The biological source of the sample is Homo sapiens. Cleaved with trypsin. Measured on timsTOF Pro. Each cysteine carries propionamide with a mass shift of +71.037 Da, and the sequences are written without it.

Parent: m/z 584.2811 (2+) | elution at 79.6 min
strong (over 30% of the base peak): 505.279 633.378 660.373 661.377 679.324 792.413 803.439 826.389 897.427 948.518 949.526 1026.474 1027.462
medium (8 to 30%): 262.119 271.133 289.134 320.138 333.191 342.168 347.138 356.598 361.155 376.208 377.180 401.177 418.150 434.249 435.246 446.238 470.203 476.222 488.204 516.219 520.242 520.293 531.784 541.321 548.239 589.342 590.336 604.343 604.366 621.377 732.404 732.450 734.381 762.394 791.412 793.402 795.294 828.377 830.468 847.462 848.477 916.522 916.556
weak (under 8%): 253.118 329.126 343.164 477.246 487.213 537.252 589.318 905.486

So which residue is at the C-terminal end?
Lysine [K].

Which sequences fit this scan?
1. (ac)-VEAFCATWK	0.99

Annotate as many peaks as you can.
253.118 is b2-H2O, 271.133 is b2, 329.126 is internal CAT-H2O, 333.191 is y2, 342.168 is b3, 347.138 is internal CAT, 505.279 is y4, 679.324 is y5, 826.389 is y6, 897.427 is y7, 1026.474 is y8

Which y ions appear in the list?
y2, y4, y5, y6, y7 and y8.

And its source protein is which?
Fatty acid-binding protein, brain (FABP7, O15540), residues 2 to 10.